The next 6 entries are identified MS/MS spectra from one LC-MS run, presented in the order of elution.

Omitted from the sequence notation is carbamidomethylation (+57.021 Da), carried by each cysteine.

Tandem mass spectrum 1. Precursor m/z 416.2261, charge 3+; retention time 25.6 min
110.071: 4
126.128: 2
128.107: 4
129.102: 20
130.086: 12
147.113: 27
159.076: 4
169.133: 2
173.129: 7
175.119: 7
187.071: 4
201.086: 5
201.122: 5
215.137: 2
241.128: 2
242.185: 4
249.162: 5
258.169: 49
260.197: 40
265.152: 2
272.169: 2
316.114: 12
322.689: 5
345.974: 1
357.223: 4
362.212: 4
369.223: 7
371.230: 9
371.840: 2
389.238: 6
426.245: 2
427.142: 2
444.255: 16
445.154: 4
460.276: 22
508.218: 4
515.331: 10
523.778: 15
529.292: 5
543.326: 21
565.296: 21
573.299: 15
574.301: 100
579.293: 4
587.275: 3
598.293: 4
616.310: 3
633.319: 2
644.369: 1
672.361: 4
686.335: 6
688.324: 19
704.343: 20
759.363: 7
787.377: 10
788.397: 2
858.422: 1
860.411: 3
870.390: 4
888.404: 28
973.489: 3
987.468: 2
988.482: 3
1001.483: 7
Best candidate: VTRSVEDAEIK (99%)
Modifications: none; Observed mass: 1245.656 Da
Fragment annotation: 574.301 y10++ | 260.197 y2 | 147.113 y1 | 460.276 y4 | 543.326 b5 | 565.296 y10-H2O++ | 129.102 y1-H2O | 704.343 y6 | 444.255 b4 | 523.778 y9++ | 130.086 y1-NH3 | 316.114 internal EDA | 515.331 a5 | 371.230 y3-H2O | 173.129 a2 | 686.335 y6-H2O | 389.238 y3 | 201.086 internal AE | 201.122 b2 | 242.185 y2-H2O | 672.361 b6 | 357.223 b3 | 445.154 internal EDAE | 187.071 internal DA | 159.076 internal DA-CO | 272.169 b5++ | 987.468 b9 | 426.245 b4-H2O | 644.369 a6 | 858.422 b8

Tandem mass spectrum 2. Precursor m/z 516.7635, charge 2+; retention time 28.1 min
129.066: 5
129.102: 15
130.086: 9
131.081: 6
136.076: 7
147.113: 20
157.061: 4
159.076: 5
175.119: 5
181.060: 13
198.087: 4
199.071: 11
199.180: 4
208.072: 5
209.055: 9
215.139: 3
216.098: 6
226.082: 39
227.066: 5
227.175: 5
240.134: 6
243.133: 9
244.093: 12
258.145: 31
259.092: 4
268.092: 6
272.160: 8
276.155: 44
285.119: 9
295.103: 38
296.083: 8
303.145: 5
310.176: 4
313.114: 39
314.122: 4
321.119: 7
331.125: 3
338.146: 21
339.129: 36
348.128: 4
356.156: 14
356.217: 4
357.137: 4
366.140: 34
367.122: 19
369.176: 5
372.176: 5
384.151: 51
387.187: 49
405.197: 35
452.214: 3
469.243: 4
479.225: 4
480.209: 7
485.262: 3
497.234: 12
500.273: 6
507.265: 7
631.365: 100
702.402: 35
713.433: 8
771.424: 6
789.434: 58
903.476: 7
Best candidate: Q[Deamidated]NSALLEEK (98%)
Modifications: deamidation on Q1; Observed mass: 1031.512 Da
Fragment annotation: 631.365 y5 | 789.434 y7 | 384.151 b4-H2O | 387.187 y3-H2O | 276.155 y2 | 226.082 b2-H2O | 313.114 b3-H2O | 702.402 y6 | 405.197 y3 | 258.145 y2-H2O | 147.113 y1 | 129.102 y1-H2O | 244.093 b2 | 497.234 b5-H2O | 130.086 y1-NH3 | 243.133 internal LE | 272.160 internal SAL | 903.476 y8 | 771.424 y7-H2O | 500.273 y4-H2O | 131.081 internal SA-CO | 216.098 a2 | 227.066 b2-NH3 | 159.076 internal SA | 227.175 internal LL | 372.176 internal LEE | 199.180 internal LL-CO | 356.217 internal LLE | 259.092 internal EE | 485.262 internal LLEE | 215.139 internal LE-CO | 331.125 b3

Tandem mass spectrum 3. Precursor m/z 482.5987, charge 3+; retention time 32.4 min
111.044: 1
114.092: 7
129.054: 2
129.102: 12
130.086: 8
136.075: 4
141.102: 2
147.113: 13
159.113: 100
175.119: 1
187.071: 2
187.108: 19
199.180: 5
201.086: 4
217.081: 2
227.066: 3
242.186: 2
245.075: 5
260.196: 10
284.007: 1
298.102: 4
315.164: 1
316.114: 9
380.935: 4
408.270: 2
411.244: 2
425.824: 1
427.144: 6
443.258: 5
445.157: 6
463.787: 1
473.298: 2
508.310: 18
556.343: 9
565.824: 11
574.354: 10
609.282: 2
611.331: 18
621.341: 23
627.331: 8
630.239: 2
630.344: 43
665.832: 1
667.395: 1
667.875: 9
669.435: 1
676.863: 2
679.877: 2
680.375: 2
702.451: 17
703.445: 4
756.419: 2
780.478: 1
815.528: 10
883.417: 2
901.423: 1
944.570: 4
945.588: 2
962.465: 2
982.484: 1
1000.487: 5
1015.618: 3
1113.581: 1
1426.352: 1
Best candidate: SVEDAEIKTNVLK (99%)
Modifications: none; Observed mass: 1444.774 Da
Fragment annotation: 159.113 a2 | 630.344 y11++ | 621.341 y11-H2O++ | 187.108 b2 | 508.310 y9++ | 702.451 y6 | 147.113 y1 | 129.102 y1-H2O | 565.824 y10++ | 815.528 y7 | 574.354 y5 | 260.196 y2 | 556.343 y5-H2O | 316.114 internal EDA | 130.086 y1-NH3 | 445.157 internal EDAE | 245.075 internal ED | 443.258 internal KTNV | 298.102 internal EDA-H2O | 201.086 internal AE | 944.570 y8 | 1015.618 y9 | 227.066 internal ED-H2O | 242.186 y2-H2O | 217.081 internal ED-CO | 408.270 y7++ | 680.375 y12++ M+1 | 679.877 y12++ | 187.071 internal DA | 463.787 y8-H2O++ | 315.164 internal TNV

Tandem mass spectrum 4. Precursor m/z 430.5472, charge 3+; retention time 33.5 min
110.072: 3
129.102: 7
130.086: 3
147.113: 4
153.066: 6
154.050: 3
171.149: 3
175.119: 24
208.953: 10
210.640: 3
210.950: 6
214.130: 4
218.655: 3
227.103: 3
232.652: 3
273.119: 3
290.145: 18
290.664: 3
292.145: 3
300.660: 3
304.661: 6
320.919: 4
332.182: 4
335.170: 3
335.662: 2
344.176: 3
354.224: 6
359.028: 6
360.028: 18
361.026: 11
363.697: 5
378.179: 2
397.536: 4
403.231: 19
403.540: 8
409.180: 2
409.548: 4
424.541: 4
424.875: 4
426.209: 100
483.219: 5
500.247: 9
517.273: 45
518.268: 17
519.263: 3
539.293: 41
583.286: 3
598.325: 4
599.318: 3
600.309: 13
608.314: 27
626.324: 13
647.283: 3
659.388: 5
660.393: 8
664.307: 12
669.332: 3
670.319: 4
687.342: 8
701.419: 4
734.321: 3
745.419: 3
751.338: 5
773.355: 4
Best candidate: RGPDLSM[Oxidation]NLDR (99%)
Modifications: oxidation on M7; Observed mass: 1288.620 Da
Fragment annotation: 426.209 b4 | 517.273 y4 | 539.293 b5 | 608.314 b6-H2O | 175.119 y1 | 403.231 y3 | 290.145 y2 | 626.324 b6 | 600.309 y5-CH4SO | 664.307 y5 | 500.247 y4-NH3 | 687.342 y6-CH4SO | 304.661 b6-H2O++ | 751.338 y6 | 214.130 b2 | 773.355 b7 | 424.875 parent-NH3+++ | 424.541 parent-H2O+++ | 273.119 y2-NH3 | 647.283 y5-NH3 | 409.180 b4-NH3 | 378.179 b7-H2O++

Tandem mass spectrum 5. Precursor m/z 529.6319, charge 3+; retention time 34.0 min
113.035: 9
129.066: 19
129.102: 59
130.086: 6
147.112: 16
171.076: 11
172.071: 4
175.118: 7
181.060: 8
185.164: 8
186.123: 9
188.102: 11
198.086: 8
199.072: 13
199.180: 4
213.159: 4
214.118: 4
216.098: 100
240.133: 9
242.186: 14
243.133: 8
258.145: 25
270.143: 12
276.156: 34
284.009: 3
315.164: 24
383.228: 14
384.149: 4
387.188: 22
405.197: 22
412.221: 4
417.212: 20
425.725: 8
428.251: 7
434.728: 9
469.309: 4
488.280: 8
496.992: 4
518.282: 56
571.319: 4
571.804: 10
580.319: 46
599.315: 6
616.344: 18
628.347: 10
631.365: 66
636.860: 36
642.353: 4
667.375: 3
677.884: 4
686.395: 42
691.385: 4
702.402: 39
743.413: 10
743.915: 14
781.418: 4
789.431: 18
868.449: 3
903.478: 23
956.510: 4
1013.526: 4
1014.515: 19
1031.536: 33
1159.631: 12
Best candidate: TNVLKQNSALLEEK (99%)
Modifications: none; Observed mass: 1585.874 Da
Fragment annotation: 216.098 b2 | 631.365 y5 | 129.102 y1-H2O | 518.282 y4 | 580.319 y10++ | 686.395 y12++ | 702.402 y6 | 636.860 y11++ | 276.156 y2 | 1031.536 y9 | 258.145 y2-H2O | 315.164 b3 | 903.478 y8 | 387.188 y3-H2O | 405.197 y3 | 1014.515 y9-NH3 | 789.431 y7 | 147.112 y1 | 743.915 y13++ M+1 | 242.186 internal LK | 199.072 b2-NH3 | 1159.631 y10 | 188.102 a2 | 743.413 y13++ | 571.804 y10-NH3++ | 628.347 y11-NH3++ | 186.123 internal NV-CO | 434.728 b8-NH3++ | 198.086 b2-H2O | 185.164 internal VL-CO | 243.133 internal LE | 428.251 b4 | 130.086 y1-NH3 | 677.884 y12-NH3++ | 781.418 b7-NH3 | 956.510 b9 | 469.309 internal VLKQ | 214.118 internal NV | 1013.526 y9-H2O | 571.319 y10-H2O++ | 213.159 internal VL | 868.449 b8-NH3 | 667.375 b6-NH3

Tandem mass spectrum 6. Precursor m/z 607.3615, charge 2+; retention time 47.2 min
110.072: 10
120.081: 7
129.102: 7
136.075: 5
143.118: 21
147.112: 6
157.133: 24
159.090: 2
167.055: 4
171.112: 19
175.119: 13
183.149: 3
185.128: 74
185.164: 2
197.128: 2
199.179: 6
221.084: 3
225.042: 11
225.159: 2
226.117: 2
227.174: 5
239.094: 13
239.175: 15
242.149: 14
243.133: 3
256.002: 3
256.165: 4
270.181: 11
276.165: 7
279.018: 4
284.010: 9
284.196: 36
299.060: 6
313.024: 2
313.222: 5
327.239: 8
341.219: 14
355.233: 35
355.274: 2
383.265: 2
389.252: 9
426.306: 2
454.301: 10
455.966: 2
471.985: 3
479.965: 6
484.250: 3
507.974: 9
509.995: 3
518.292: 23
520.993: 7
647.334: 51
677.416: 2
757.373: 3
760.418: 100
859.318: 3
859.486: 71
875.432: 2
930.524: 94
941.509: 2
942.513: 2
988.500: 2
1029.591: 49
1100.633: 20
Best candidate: IAVAVLEEITR (99%)
Modifications: none; Observed mass: 1212.708 Da
Fragment annotation: 760.418 y6 | 930.524 y8 | 185.128 b2 | 859.486 y7 | 647.334 y5 | 1029.591 y9 | 284.196 b3 | 355.233 b4 | 157.133 a2 | 518.292 y4 | 143.118 internal AV-CO | 1100.633 y10 | 171.112 internal AV | 242.149 internal AVA | 341.219 internal AVAV | 175.119 y1 | 270.181 internal VAV | 454.301 b5 | 389.252 y3 | 327.239 a4 | 276.165 y2 | 243.133 internal LE | 383.265 internal VAVL | 426.306 a5

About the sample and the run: In terms of species, the sample is from Homo sapiens. Protease for the digest: trypsin. Fragment ions were generated by HCD.